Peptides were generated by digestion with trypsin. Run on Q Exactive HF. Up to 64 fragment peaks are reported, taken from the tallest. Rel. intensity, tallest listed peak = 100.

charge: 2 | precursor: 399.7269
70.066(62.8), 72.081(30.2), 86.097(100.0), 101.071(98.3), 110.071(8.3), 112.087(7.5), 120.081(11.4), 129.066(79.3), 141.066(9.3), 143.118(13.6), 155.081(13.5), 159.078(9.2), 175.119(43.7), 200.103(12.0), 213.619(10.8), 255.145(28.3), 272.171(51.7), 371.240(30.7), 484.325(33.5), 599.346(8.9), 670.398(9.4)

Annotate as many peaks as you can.
ion	m/z
immonium L/I	86.097
a2	101.071
b2	129.066
immonium P	70.066
y2	272.171
y1	175.119
y4	484.325
y3	371.240
immonium V	72.081
y2-NH3	255.145
b3	200.103
y5	599.346
immonium R-NH3	112.087

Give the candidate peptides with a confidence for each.
GAADIVPR, confident